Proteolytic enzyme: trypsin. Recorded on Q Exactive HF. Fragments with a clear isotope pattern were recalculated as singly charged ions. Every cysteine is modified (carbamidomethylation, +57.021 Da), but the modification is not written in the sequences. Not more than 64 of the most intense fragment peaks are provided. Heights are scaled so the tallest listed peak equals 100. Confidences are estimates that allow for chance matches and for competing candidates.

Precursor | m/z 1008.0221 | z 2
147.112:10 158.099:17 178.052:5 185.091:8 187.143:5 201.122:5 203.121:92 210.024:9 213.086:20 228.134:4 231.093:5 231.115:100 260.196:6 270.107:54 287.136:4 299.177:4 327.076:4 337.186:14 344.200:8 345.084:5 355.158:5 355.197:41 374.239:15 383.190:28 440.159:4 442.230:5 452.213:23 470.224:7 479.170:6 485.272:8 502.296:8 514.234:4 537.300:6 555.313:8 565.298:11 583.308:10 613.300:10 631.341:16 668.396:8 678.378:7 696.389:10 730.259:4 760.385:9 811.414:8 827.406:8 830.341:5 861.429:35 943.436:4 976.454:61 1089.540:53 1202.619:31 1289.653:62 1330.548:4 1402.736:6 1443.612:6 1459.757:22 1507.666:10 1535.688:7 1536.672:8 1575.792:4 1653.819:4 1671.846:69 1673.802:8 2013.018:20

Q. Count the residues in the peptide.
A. A total of 18 residues.

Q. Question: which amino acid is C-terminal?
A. Lysine (K)

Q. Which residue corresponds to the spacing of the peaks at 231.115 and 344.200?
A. gap=113.085; residue=leucine or isoleucine (L/I); residue mass=113.084

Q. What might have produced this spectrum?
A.
1) MVIPDGLSLLDTEEQNLK (high)

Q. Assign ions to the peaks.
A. {"147.112": "y1+", "185.091": "internal PD-CO", "201.122": "internal LS", "203.121": "a2+", "213.086": "internal PD", "228.134": "internal NL", "231.115": "b2+", "260.196": "y2+", "270.107": "internal PDG", "344.200": "b3+", "374.239": "y3+", "383.190": "internal IPDG", "470.224": "internal PDGLS", "485.272": "y4-NH3+", "502.296": "y4+", "583.308": "internal PDGLSL", "613.300": "b6+", "631.341": "y5+", "760.385": "y6+", "827.406": "y15-H2O++", "861.429": "y7+", "976.454": "y8+", "1089.540": "y9+", "1202.619": "y10+", "1289.653": "y11+", "1402.736": "y12+", "1459.757": "y13+", "1653.819": "y15-H2O+", "1671.846": "y15+"}

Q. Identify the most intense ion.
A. mz=231.115; ion=b2+; description=the first 2 residues (MV), charge 1+

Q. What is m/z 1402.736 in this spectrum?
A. The signal at m/z 1402.736 is annotated y12+: the last 12 residues (LSLLDTEEQNLK), charge 1+.

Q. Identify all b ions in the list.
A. b2, b3 and b6.

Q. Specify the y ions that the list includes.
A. y1, y2, y3, y4, y5, y6, y7, y8, y9, y10, y11, y12, y13 and y15.